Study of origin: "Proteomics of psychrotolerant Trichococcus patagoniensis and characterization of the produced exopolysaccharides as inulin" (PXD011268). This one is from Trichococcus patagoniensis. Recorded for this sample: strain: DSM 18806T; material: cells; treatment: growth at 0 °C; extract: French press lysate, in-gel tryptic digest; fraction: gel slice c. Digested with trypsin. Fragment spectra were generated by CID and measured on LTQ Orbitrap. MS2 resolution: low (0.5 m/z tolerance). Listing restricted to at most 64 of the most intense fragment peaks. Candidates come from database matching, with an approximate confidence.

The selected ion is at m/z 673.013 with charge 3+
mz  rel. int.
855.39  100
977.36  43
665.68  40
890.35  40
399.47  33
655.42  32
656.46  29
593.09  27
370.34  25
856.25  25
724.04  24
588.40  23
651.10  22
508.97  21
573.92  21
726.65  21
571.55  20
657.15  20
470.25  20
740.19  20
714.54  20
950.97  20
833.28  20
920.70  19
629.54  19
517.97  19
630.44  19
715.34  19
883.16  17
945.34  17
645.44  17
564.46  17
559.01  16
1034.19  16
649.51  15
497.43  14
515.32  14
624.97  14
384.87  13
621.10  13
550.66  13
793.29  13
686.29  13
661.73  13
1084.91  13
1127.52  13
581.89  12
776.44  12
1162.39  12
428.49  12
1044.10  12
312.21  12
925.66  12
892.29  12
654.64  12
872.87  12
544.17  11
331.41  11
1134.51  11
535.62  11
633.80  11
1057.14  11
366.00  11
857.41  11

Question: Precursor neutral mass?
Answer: The expression (m/z − 1.00728) × 3 evaluates to 2016.017 Da.

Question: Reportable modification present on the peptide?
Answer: None.

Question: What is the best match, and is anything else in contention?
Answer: RIWDDFGSGQPIVDRQK 98%

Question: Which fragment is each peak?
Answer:
645.44  y5
855.39  y7
1127.52  y10
564.46  y10 2+
593.09  y11 2+
724.04  y13 2+
686.29  b5
833.28  b6
890.35  b7
977.36  b8
517.97  b9 2+
1162.39  b10
581.89  b10 2+ or b15 3+
856.25  y7 M+1

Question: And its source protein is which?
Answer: G3E family GTPase (C8U37_10210, A0A2T5IQ05), residues 140 to 156.